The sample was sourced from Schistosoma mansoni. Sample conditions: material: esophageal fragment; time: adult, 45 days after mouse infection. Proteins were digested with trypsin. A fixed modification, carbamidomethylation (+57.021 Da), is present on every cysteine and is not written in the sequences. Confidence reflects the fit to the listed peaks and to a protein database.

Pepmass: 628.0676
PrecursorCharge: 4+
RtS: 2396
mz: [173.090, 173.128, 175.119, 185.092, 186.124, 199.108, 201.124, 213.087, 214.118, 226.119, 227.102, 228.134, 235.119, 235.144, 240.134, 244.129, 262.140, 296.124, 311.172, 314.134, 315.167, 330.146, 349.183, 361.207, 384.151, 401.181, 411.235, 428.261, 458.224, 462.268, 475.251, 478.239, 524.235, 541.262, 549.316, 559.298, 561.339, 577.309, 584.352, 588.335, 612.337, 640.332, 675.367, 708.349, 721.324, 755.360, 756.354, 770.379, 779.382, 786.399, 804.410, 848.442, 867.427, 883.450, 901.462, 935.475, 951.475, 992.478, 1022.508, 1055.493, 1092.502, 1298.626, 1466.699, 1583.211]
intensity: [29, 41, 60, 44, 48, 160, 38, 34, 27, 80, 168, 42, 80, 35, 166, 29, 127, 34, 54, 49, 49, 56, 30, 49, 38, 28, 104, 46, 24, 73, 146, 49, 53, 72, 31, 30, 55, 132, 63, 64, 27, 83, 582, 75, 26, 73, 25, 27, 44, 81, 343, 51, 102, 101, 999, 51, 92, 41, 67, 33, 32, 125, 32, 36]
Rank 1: ATAPHVMKDPSYPAAAPESLNVDK
Confidence: near certain
Theoretical neutral mass: 2508.2319 Da; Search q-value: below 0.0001; Measured neutral mass: 2508.241 Da
Marked peaks: 173.090 -> b2 | 173.128 -> internal SL-CO | 185.092 -> internal PS | 186.124 -> internal NV-CO | 199.108 -> internal PE-CO | 201.124 -> internal SL | 213.087 -> internal DP | 214.118 -> internal NV | 226.119 -> b3-H2O | 227.102 -> internal PE | 228.134 -> internal LN | 235.119 -> internal PH | 240.134 -> internal PAA | 244.129 -> b3 | 262.140 -> y2 | 296.124 -> internal PES-H2O | 311.172 -> internal PAAA | 314.134 -> internal PES | 315.167 -> internal SLN | 361.207 -> y3 | 458.224 -> y4-NH3 | 475.251 -> y4 | 478.239 -> b5 | 541.262 -> internal PESLN | 549.316 -> a6 | 559.298 -> b6-H2O | 577.309 -> b6 | 588.335 -> y5 | 640.332 -> internal PESLNV | 675.367 -> y6 | 708.349 -> b7 | 786.399 -> y7-H2O | 804.410 -> y7 | 883.450 -> y8-H2O | 901.462 -> y8 | 951.475 -> b9 | 1298.626 -> b12 | 1466.699 -> b14